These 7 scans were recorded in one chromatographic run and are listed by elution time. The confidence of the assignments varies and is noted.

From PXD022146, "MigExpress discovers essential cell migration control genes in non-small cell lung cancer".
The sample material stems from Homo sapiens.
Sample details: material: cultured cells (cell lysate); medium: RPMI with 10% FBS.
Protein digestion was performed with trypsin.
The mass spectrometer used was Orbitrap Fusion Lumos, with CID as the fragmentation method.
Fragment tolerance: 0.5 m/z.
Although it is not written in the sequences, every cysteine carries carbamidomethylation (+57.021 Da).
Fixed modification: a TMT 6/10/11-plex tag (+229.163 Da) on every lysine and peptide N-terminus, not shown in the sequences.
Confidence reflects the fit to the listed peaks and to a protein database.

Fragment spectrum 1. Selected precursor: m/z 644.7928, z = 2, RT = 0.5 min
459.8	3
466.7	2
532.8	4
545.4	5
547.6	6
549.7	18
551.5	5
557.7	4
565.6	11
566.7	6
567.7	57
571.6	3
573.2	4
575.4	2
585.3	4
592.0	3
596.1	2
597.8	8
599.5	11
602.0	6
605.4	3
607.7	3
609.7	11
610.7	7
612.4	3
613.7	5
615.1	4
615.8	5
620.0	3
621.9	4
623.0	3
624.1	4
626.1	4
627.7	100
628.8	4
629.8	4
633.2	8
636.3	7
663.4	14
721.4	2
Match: none found
Precursor neutral mass: 1287.571 Da

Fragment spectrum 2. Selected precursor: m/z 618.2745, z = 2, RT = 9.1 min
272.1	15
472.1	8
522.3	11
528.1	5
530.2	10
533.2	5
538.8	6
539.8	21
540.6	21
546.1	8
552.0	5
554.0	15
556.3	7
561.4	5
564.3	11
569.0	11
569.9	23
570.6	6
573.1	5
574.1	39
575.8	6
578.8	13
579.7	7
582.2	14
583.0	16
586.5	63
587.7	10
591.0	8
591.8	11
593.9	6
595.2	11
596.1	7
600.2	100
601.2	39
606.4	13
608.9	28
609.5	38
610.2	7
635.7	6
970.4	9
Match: no peptide assigned
Precursor neutral mass: 1234.534 Da

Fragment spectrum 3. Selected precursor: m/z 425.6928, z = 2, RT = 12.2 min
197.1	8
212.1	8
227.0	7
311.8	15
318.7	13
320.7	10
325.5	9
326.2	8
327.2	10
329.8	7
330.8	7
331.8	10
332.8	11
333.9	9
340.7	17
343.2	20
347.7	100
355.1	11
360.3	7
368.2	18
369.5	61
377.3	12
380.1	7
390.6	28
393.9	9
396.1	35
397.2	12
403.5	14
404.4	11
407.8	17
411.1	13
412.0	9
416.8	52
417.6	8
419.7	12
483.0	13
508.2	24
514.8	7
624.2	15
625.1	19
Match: no confident match
Precursor neutral mass: 849.371 Da

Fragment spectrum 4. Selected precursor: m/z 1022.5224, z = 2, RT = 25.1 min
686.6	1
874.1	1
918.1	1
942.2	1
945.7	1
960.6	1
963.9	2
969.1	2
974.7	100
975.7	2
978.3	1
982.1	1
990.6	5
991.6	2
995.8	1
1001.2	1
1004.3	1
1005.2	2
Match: no reliable match
Precursor neutral mass: 2043.030 Da

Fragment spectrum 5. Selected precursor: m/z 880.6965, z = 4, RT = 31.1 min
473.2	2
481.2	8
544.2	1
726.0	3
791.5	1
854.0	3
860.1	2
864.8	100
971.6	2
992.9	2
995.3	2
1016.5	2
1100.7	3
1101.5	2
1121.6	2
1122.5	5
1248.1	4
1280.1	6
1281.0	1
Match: DAGAPTYM(ox)YEFQYRPSFSSDMKPK
Confidence in the match: probable, 90%
Precursor mass error: +3.1 ppm
Intensity explained: 13%
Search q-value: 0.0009
Precursor neutral mass: 3518.757 Da
Residues whose order the peaks leave open: D1-A4, P5-E10, F11-D20, M21-K24
Ion assignments: 481.2 is y4++; 726.0 is y14+++; 992.9 is y20+++; 544.2 is b4; 1280.1 is b20++

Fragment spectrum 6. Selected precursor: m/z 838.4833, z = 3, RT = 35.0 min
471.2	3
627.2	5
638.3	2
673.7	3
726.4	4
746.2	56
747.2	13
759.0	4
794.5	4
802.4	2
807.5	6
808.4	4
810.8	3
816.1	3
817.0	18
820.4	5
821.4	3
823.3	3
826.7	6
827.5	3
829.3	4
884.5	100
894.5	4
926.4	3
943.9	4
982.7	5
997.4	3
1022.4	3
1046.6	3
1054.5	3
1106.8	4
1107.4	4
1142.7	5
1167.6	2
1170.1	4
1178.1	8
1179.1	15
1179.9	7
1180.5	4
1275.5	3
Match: no confident match
Precursor neutral mass: 2512.428 Da

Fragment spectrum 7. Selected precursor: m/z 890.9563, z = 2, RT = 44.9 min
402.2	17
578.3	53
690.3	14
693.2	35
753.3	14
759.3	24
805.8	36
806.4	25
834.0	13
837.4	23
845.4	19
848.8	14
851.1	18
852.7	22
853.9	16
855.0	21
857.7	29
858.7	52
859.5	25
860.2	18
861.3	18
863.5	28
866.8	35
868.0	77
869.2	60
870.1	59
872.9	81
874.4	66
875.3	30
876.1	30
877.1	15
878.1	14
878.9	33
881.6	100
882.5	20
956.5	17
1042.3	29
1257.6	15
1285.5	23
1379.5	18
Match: no confident match
Precursor neutral mass: 1779.898 Da